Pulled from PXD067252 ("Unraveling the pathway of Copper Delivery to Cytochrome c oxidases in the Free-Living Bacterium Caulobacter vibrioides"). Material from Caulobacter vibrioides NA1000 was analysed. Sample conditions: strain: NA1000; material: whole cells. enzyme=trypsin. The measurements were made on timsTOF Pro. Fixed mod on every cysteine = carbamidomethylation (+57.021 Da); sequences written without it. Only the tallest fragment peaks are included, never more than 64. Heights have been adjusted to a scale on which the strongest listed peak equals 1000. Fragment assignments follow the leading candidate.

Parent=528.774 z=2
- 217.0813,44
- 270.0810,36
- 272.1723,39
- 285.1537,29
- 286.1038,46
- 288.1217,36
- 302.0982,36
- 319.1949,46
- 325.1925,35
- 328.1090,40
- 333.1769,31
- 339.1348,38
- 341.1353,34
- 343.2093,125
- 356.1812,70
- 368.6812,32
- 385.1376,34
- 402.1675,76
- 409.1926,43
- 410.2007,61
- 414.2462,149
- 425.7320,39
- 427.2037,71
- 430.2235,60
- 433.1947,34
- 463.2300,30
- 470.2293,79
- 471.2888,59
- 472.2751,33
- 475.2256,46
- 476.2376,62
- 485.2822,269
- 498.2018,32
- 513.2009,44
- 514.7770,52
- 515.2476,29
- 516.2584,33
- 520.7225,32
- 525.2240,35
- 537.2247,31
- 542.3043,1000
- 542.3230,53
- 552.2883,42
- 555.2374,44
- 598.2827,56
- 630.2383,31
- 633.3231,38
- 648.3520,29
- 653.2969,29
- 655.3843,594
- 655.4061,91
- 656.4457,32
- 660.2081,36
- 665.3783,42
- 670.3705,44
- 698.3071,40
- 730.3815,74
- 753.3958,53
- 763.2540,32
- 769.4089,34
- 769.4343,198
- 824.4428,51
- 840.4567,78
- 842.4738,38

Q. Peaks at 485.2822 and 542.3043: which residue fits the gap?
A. The gap comes to 57.0221. The residue that fits is glycine (G), residue mass 57.0215.

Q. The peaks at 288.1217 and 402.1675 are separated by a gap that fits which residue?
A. The gap is 114.0458, which matches asparagine (N), residue mass 114.0429.

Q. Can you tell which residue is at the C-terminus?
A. R = arginine.

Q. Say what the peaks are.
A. y2 (272.17) | y3 (343.21) | y4 (414.25) | y5 (485.28) | y6 (542.30) | y7 (655.38) | y8 (769.43) | y9 (840.46) | b2 (217.08) | b3 (288.12) | b4 (402.17) | b5 (515.25) | b4-17 (385.14) | b6-17 (555.24) | int. NLG (285.15)

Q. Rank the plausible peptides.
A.
  TDANLGAAAPR [99%]

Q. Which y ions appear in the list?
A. y2, y3, y4, y5, y6, y7, y8 and y9.